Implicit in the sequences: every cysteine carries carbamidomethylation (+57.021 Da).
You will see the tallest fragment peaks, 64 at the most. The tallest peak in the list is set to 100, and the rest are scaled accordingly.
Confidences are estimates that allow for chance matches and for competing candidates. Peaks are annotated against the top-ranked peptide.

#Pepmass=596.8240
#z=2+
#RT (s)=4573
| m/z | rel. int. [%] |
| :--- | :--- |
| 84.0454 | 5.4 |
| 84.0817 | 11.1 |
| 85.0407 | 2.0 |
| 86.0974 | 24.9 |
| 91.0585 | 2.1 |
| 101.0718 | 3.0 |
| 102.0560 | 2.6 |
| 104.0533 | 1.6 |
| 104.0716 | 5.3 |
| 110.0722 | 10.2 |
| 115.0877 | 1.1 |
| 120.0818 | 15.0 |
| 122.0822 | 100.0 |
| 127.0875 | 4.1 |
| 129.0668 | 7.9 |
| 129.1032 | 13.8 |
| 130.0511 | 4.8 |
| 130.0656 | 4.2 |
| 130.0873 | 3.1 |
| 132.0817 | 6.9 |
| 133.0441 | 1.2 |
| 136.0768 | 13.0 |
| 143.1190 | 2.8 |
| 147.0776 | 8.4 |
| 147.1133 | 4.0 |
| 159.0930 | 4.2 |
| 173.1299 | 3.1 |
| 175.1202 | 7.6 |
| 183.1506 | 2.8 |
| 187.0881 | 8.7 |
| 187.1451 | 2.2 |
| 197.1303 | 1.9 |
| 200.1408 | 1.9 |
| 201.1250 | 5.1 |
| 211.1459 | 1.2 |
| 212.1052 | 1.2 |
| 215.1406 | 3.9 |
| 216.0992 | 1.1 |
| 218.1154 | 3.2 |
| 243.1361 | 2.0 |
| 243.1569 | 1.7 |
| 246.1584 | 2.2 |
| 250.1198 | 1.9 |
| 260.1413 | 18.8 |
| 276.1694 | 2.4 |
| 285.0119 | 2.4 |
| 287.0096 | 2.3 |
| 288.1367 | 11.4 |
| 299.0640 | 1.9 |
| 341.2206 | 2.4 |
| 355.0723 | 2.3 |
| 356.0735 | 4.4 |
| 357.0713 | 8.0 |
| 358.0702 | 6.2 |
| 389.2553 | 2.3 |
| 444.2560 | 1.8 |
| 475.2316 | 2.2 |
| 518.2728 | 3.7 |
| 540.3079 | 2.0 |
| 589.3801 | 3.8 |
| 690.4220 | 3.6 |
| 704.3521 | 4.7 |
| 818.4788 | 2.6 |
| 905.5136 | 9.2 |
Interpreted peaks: imm L/I at 86.0974 | a2 at 260.1413 | b2 at 288.1367 | y8 at 905.5136 | y1 at 175.1202 | imm Q-NH3 at 84.0454 | imm W at 159.0930 | y6 at 690.4220 | imm Q at 101.0718 | y7 at 818.4788 | y2 at 276.1694 | y3 at 389.2553 | y8-H2O 2+ at 444.2560
ID: TWSQTSILTR
Est. probability: 99%
Other possibilities: none found
Modifications: none | Formula: C52H85N15O17 | Precursor error: +7.3 ppm | Share of listed intensity explained: 24% | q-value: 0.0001

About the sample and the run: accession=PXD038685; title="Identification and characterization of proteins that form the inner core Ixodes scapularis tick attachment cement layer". The study's record names Ixodes scapularis and Oryctolagus cuniculus. Sample conditions: extract: urea protein extract, trypsin digest. For digestion, trypsin was used. Data were collected on Q Exactive HF.